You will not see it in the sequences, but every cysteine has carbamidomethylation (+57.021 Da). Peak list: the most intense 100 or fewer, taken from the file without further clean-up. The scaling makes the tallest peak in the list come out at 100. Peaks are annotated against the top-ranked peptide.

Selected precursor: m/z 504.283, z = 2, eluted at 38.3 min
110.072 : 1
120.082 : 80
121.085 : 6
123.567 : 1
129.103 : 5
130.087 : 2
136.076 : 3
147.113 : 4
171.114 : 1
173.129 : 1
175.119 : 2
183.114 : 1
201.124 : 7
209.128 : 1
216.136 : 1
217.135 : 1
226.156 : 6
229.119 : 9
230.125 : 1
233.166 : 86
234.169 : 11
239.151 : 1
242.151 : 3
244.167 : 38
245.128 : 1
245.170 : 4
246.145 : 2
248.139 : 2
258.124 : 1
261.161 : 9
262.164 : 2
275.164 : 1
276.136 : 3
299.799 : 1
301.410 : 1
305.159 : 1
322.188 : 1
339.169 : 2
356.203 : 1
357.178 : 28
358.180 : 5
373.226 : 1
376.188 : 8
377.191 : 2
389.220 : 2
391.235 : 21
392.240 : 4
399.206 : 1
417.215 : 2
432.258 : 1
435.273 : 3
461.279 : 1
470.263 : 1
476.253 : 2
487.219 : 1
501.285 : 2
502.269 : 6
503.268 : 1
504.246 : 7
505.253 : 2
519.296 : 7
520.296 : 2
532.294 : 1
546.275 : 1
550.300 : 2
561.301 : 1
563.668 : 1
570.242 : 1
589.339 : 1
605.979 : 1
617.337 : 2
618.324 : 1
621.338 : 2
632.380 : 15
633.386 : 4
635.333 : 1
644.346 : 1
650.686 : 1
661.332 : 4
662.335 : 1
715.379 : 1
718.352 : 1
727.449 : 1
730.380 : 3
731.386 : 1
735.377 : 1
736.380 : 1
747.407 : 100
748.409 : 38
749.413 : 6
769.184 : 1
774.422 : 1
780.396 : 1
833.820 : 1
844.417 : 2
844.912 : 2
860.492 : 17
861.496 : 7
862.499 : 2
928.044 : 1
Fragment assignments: y1 at 147.11, y2 at 244.17, y3 at 391.24, y4 at 519.30, y5 at 632.38, y6 at 747.41, y7 at 860.49, b2 at 261.16, b3 at 376.19, b5 at 617.34, y1-H2O at 129.10, y1-NH3 at 130.09, y2-H2O at 226.16, y3-H2O at 373.23, y4-H2O at 501.29, y4-NH3 at 502.27, y6-NH3 at 730.38, a2 at 233.17, a5 at 589.34, int ID-CO at 201.12, int FP-CO at 217.14, int ID at 229.12, int IQ at 242.15, int FP at 245.13, int QF-CO at 248.14, int QF at 276.14, int DIQ at 357.18, int IQF at 389.22, int IDIQ at 470.26, int DIQF at 504.25, immonium F at 120.08, immonium F isotope at 121.09, int ID isotope at 230.13, a2 isotope at 234.17, y2 isotope at 245.17, b2 isotope at 262.16, int DIQ isotope at 358.18, b3 isotope at 377.19, y3 isotope at 392.24, y4-NH3 isotope at 503.27, int DIQF isotope at 505.25, y4 isotope at 520.30, y5 isotope at 633.39, y6-NH3 isotope at 731.39, y6 isotope at 748.41, y6 2nd isotope at 749.41, y7 isotope at 861.50, y7 2nd isotope at 862.50
Suggested sequence: FIDIQFPK
Certainty: 0.99
Lower-ranked matches: none close
PTMs: none
Calculated monoisotopic mass: 1006.5488 Da
Share of listed intensity explained: 92%
Backbone bonds with an ion: 7 of 7
From protein: GRB2-related adapter protein 2 (GRAP2, O75791)
Location: 50-57
Order not fixed by the main ion series: none

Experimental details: The origin of the sample is Homo sapiens. Method used for fragmentation: HCD.